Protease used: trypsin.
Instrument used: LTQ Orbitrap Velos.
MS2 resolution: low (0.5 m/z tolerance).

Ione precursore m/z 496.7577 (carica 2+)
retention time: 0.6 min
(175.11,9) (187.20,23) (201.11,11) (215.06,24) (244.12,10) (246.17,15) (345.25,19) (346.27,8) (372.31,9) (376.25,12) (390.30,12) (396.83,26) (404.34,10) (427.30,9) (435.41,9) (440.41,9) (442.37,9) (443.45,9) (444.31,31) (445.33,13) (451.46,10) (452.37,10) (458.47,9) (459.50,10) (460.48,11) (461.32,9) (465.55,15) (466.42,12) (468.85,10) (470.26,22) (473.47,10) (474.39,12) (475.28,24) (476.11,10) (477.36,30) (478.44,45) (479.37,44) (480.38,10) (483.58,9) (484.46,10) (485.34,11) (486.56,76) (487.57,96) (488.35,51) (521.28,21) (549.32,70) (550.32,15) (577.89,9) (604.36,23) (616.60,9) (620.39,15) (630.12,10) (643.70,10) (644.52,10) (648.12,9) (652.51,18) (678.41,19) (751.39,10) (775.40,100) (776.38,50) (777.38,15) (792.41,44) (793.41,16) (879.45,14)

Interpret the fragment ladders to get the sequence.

The precursor ion (m/z 496.7577, charge 2+) has a neutral mass of 991.501 Da.

For the y series, read from the C-terminus and start from water plus a proton (19.018):
y1 175.11: +156.09 = R
y2 246.17: +71.06 = A
y3 345.25: +99.08 = V
y5 549.32: +204.07 = a gap, perhaps F + G, or G + M(+15.99)
y6 678.41: +129.09 = E
y7 792.41: +114.00 = N
y8 879.45: +87.04 = S
End of the y ladder to MH+: 113.06 = L/I

From the N-terminus, the b series, with one proton (1.007) as its origin:
b2 201.11: +200.10 = a gap, perhaps A + E, or L/I + S, or T + V
b4 444.31: +243.20 = a gap, perhaps D + K/Q, or E + N, or G + W, or R + S

These steps get as far as LSNE[204.07]VAR, leaving the gaps open. Leu and Ile weigh the same, so both are written L.

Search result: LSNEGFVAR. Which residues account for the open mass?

204.07: GF, 204.090 by calculation
Peptide mass: 991.509 Da (calculated).

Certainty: 99%
Fragment assignments: 175.11 [y1] | 246.17 [y2] | 345.25 [y3] | 549.32 [y5] | 678.41 [y6] | 792.41 [y7] | 396.83 [y7^2] | 879.45 [y8] | 440.41 [y8^2] | 201.11 [b2] | 444.31 [b4] | 475.28 [y4-17] | 775.40 [y7-17] | 487.57 [p-18^2] | 445.33 [b4 M+1] | 476.11 [y4-17 M+1] | 550.32 [y5 M+1] | 776.38 [y7-17 M+1] | 793.41 [y7 M+1]